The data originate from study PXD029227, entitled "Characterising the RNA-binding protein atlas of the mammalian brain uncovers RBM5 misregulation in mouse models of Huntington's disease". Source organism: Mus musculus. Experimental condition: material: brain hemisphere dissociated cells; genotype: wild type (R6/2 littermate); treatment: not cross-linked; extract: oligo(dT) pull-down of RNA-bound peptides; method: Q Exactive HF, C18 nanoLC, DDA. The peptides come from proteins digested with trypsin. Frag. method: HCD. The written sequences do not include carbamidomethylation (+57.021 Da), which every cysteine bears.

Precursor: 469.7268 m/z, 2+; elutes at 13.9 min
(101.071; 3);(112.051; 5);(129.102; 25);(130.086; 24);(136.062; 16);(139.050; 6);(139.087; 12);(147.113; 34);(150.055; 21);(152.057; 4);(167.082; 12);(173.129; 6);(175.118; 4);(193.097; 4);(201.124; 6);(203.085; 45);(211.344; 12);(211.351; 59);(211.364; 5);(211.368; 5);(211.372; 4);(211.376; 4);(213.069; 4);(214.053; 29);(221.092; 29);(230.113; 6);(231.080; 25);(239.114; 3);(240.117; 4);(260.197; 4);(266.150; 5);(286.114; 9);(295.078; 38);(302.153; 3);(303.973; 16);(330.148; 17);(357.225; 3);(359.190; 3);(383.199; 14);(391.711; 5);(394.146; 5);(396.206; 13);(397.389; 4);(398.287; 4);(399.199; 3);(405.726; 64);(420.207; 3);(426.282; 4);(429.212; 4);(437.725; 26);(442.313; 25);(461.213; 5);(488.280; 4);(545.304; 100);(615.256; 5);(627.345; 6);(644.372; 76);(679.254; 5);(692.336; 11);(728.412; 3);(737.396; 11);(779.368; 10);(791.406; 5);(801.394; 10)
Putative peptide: M(ox)M(ox)VGNNLK
Estimated probability: 0.99
Other possibilities: -
Error: +3.1 ppm | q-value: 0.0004 | Measured neutral mass: 937.439 Da | Order taken from the database: none
Identified fragments: 129.102 y1-H2O; 130.086 y1-NH3; 147.113 y1; 231.080 b2-CH4SO; 260.197 y2; 286.114 int(GNN); 295.078 b2; 330.148 b3-CH4SO; 394.146 b3; 396.206 y7++; 399.199 int(GNNL); 437.725 p-CH4SO++; 461.213 p-NH3++; 488.280 y4; 545.304 y5; 615.256 b6-CH4SO; 627.345 y6-NH3; 644.372 y6; 679.254 b6; 791.406 y7